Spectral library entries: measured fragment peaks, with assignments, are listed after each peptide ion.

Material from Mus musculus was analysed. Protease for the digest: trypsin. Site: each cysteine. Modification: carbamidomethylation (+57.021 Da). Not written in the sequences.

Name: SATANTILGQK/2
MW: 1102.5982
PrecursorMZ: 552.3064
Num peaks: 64
101.071 24 immonium Q
110.072 20
120.081 13
127.086 7
129.102 49 y1-18
130.087 24 y1-17
131.081 100 a2
136.076 45
145.097 40 int(AT-28)
147.113 40 y1
155.081 12 int(AT-18)
157.096 13
159.076 61 b2
173.093 30 int(AT)
173.128 25
175.119 28
185.092 11
187.144 43 int(TI-28)
214.118 12
215.139 16 int(TI)
216.097 11 int(NT)
226.118 11
230.077 7
235.107 7
240.134 11
242.113 35 b3-18
257.161 8 y2-18
258.146 13 y2-17
259.075 8
260.124 22 b3
275.171 8 y2
285.155 13
287.133 7 int(TAN)
313.150 21 b4-18
329.181 13 int(NTI)
332.192 60 y3
370.173 9
388.182 8 int(TANT)
445.277 56 y4
451.250 11
458.274 14
459.273 15
476.782 8
483.258 7
508.779 21
543.289 14
545.339 24
558.362 23 y5
644.406 27
659.405 33 y6
727.444 14
755.436 7 y7-18
756.422 17 y7-17
773.451 93 y7
788.389 7
789.377 10
791.441 12
812.435 7
827.453 8
844.487 57 y8
855.494 11
888.457 18
903.443 15
945.537 48 y9
Match confidence: confident